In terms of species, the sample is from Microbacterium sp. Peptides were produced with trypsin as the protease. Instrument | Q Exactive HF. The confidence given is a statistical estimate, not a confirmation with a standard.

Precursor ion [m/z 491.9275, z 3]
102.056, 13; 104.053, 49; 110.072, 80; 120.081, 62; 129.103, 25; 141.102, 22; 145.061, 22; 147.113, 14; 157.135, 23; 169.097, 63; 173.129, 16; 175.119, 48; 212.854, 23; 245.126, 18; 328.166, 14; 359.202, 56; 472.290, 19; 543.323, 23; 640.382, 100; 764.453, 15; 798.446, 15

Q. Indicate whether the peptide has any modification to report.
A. Negative.

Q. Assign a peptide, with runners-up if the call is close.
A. SGSPFTVSAPALPSR
Probability correct: 0.99

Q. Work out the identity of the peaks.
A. 120.081 -> imm F, 141.102 -> internal AP-CO, 145.061 -> b2, 169.097 -> internal AP, 175.119 -> y1, 245.126 -> y2-NH3, 359.202 -> y3, 472.290 -> y4, 543.323 -> y5, 640.382 -> y6, 798.446 -> y8

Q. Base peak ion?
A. The ion y6 accounts for m/z 640.382: the last 6 residues (PALPSR), charge 1+.

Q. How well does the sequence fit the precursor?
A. The error is -1.1 ppm, given a calculated m/z of 491.9281.